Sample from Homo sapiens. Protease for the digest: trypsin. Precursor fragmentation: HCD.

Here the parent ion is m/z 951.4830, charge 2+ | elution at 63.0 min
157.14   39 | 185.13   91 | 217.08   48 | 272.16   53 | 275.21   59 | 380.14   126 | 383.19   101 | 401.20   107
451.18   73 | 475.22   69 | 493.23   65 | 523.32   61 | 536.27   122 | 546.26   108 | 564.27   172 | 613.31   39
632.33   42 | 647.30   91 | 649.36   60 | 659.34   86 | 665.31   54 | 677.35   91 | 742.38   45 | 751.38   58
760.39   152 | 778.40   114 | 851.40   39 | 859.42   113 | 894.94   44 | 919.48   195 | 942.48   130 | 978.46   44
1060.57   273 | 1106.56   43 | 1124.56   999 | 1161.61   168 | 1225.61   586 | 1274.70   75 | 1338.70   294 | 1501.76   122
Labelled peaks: a2 (157.14); b2 (185.13); internal-SE (217.08); b3 (272.16); y2 (275.21); internal-SEY (380.14); b4-H2O (383.19); b4 (401.20); internal-ASEY (451.18); internal-SEYL (493.23); y4 (523.32); a5 (536.27); b5-H2O (546.26); b5 (564.27); y10++ (613.31); a6 (649.36); b6-H2O (659.34); b6 (677.35); y12-H2O++ (742.38); y12++ (751.38); b7-H2O (760.39); b7 (778.40); y14++ (859.42); y15++ (894.94); precursor-CH4SO++ (919.48); precursor-H2O++ (942.48); y9-CH4SO (1060.57); y9-H2O (1106.56); y9 (1124.56); y10-CH4SO (1161.61); y10 (1225.61); y11-CH4SO (1274.70); y11 (1338.70); y12 (1501.76)
Best match: LASEYLTPEEM[Oxidation]VTFKK (confidence 99%)
Formula: C86H136N18O28S; Calculated monoisotopic mass: 1900.9492 Da; Neutral mass: 1900.951 Da